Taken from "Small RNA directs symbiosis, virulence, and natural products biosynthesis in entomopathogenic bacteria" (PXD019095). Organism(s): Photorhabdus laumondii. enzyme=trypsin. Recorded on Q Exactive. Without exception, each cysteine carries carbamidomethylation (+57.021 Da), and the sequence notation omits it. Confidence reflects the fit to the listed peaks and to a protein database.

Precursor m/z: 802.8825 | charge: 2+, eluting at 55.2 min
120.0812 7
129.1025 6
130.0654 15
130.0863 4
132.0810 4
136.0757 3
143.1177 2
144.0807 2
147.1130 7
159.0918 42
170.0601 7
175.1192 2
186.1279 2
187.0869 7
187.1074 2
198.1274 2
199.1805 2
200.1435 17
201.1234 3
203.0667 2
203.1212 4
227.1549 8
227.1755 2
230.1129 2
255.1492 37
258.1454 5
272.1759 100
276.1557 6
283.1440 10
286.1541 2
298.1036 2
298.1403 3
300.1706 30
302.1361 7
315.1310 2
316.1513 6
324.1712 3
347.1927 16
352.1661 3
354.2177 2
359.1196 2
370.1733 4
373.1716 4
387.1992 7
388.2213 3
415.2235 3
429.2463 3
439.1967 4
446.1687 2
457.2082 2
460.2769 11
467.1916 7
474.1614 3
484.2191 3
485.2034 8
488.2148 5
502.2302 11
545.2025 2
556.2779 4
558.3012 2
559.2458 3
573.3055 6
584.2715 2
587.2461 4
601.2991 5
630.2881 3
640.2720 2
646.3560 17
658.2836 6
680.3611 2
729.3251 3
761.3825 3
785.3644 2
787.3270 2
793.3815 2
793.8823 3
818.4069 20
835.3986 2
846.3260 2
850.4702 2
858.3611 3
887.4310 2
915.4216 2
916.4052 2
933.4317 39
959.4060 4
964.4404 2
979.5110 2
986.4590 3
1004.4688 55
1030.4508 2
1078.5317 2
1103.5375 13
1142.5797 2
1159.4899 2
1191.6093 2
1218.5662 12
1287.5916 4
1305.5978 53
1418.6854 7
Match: WLSDVAN[Deamidated]GDWLAEK - 99%
Modifications: deamidation on N7
Calculated monoisotopic mass: 1603.7518 Da
Error: -0.9 ppm
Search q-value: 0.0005
Protein: DNA polymerase I (polA, A0A6L9JLA7)
Protein positions: 287-300
Protein's organism: Photorhabdus laumondii
Stretches of unproven order: none
Peak assignments:
- 147.1130: y1+
- 276.1557: y2+
- 347.1927: y3+
- 460.2769: y4+
- 646.3560: y5+
- 761.3825: y6+
- 818.4069: y7+
- 933.4317: y8+
- 1004.4688: y9+
- 1103.5375: y10+
- 1218.5662: y11+
- 1305.5978: y12+
- 1418.6854: y13+
- 300.1706: b2+
- 387.1992: b3+
- 502.2302: b4+
- 601.2991: b5+
- 959.4060: b9+
- 129.1025: y1-H2O+
- 130.0863: y1-NH3+
- 258.1454: y2-H2O+
- 915.4216: y8-H2O+
- 916.4052: y8-NH3+
- 986.4590: y9-H2O+
- 1287.5916: y12-H2O+
- 484.2191: b4-H2O+
- 272.1759: a2+
- 573.3055: a5+
- 793.8823: prec-H2O++
- 201.1234: int(LS)
- 203.0667: int(SD)
- 298.1403: int(LSD-H2O)
- 302.1361: int(SDV)
- 316.1513: int(LSD)
- 359.1196: int(AN[Deamidated]GD)
- 373.1716: int(SDVA)
- 415.2235: int(LSDV)
- 474.1614: int(N[Deamidated]GDW)
- 159.0918: immonium W